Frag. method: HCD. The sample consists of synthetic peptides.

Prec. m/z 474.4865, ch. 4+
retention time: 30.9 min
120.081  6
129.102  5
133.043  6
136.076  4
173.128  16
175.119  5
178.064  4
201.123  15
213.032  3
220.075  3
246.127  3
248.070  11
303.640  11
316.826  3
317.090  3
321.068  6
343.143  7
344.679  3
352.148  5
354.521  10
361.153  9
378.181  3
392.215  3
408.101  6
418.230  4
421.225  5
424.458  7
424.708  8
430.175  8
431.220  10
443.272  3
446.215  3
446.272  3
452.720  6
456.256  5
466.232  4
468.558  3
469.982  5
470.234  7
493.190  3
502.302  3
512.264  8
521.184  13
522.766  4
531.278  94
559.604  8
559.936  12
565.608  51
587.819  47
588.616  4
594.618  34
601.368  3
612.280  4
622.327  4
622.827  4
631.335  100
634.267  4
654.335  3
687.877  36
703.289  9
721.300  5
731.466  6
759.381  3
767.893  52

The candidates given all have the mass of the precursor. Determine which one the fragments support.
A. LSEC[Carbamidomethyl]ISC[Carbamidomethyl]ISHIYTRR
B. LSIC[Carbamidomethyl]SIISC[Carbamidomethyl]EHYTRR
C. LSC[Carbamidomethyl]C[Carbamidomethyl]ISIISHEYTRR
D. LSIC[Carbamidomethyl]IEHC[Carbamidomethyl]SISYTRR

C
How many b and y ions match? 4 for A, 5 for B, 19 for C and 4 for D.

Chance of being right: 99%
Assigned peaks:
133.04  imm. C(cam)
136.08  imm. Y
173.13  a2
175.12  y1
201.12  b2
220.08  internal SC[Carbamidomethyl]-CO
248.07  internal SC[Carbamidomethyl]
316.83  y7^3
321.07  internal C[Carbamidomethyl]C[Carbamidomethyl]
343.14  b3-H2O
354.52  y8^3
361.15  b3
392.22  y9^3
408.10  internal SC[Carbamidomethyl]C[Carbamidomethyl]
421.23  y10^3
424.46  y13^4
424.71  y13^4+i
430.18  internal HEY
431.22  y6^2
446.22  y14^4
469.98  precursor-H2O^4
470.23  precursor-NH3^4
493.19  a4
512.26  y12^3
521.18  b4
522.77  y8-NH3^2
531.28  y8^2
565.61  y13^3
587.82  y9^2
594.62  y14^3
622.33  y10-H2O^2
622.83  y10-NH3^2
631.34  y10^2
634.27  b5
687.88  y11^2
703.29  b6-H2O
721.30  b6
759.38  y12-NH3^2
767.89  y12^2